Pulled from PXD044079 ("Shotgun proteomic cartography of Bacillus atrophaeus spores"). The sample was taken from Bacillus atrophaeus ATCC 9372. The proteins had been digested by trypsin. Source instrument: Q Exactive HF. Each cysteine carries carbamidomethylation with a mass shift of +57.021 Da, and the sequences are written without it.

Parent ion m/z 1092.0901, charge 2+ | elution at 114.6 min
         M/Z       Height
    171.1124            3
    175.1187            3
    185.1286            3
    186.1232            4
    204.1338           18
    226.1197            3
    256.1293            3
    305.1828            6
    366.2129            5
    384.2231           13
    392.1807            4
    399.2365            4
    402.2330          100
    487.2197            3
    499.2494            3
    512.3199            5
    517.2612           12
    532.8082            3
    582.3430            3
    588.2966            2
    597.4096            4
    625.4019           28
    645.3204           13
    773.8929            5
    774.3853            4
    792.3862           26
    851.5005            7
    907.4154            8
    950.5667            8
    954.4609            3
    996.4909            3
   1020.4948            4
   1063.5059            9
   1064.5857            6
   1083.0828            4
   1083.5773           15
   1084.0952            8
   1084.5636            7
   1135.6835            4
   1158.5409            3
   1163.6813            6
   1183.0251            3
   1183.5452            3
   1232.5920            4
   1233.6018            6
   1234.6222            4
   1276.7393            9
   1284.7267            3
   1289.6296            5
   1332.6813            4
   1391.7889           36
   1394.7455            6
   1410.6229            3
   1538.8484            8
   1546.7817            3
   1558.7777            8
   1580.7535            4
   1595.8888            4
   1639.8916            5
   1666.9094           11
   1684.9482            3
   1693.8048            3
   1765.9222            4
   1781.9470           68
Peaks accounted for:
y2 +GK: 204.13
y3 +T: 305.18
y4 +P: 402.23
y5 +D: 517.26
y6 +A: 588.30
y7 +G: 645.32
y8 +F: 792.39
y9 +D: 907.42
y10 +L: 1020.49
y12 +NV: 1233.60
y13 +V: 1332.68
y15 +PE: 1558.78
b3 +RLE: 399.24
b4 +L: 512.32
b5 +L: 625.40
b7 +PE: 851.50
b8 +V: 950.57
b10 +NV: 1163.68
b10++: 582.34
b12 +LD: 1391.79
b13 +F: 1538.85
b14 +G: 1595.89
b15 +A: 1666.91
b16 +D: 1781.95
y2-H2O: 186.12
y4-H2O: 384.22
y5-H2O: 499.25
y8-H2O: 774.39
a5: 597.41
a10: 1135.68
precursor-H2O++: 1083.08
precursor-NH3++: 1083.58
PTG internal: 256.13
Likeliest peptide: RLELLPEVNVLDFGADPTGK 0.99
Monoisotopic mass: 2182.1634 Da; Error: +1.0 ppm; Protein match: Uncharacterized protein (BATR1942_03655, A0ABM5LV06); Protein positions: 116-135; Taxon: Bacillus atrophaeus; Precursor neutral mass: 2182.166 Da; Order not shown by the fragments: R1-E3, P6-E7, N9-V10, G19-K20